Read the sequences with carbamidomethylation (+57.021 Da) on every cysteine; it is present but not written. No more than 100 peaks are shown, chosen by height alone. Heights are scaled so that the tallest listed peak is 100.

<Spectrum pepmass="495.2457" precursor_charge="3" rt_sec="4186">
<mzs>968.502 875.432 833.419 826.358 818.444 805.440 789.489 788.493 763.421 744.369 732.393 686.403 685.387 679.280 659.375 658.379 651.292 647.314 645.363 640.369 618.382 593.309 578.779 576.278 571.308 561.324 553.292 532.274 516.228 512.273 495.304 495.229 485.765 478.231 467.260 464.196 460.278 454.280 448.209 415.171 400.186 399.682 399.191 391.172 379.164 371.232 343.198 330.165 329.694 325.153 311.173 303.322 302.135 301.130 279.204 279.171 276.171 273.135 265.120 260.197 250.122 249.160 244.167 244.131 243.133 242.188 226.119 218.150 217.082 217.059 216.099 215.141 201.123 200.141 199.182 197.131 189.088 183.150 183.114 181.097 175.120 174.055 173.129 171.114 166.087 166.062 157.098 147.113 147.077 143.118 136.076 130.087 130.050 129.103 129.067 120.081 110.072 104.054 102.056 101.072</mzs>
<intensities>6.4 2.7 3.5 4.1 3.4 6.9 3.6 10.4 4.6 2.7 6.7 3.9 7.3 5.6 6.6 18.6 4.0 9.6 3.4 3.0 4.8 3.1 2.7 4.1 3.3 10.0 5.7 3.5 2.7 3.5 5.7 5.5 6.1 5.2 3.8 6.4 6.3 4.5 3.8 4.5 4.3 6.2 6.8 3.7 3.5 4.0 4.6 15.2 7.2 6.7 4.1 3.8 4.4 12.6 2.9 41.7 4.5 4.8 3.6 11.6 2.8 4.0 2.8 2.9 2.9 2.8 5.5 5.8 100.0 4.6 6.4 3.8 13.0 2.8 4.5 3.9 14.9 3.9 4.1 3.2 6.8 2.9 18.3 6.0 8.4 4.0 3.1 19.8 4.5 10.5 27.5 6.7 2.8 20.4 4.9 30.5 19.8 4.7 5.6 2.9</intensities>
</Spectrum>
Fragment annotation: 147.113 (y1+ +K) | 260.197 (y2+ +L) | 460.278 (y4+ +AE) | 561.324 (y5+ +T) | 658.379 (y6+ +P) | 329.694 (y6++) | 805.440 (y7+ +F) | 968.502 (y8+ +Y) | 553.292 (y9++ +H) | 216.099 (b2+ +TN) | 379.164 (b3+ +Y) | 516.228 (b4+ +H) | 679.280 (b5+ +Y) | 826.358 (b6+ +F) | 129.103 (y1-H2O+) | 130.087 (y1-NH3+) | 242.188 (y2-H2O+) | 371.232 (y3-H2O+) | 640.369 (y6-H2O+) | 651.292 (a5+) | 302.135 (TAE internal) | 399.191 (PTAE internal) | 415.171 (NYH internal) | 464.196 (YHY internal) | 512.273 (PTAEL internal) | 102.056 (imm E) | 110.072 (imm H) | 120.081 (imm F) | 136.076 (imm Y)
Sequences that fit:
1. TNYHYFPTAELK (confidence 0.99)
Modified residues: none
Formula: C70H98N16O20
Matched intensity: 34%
Backbone bonds with an ion: 9 of 11
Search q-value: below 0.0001
Observed mass: 1482.715 Da
Residues the ladder does not order: T1-N2, A9-E10

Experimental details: Protease: trypsin. Peptide fragmentation: HCD.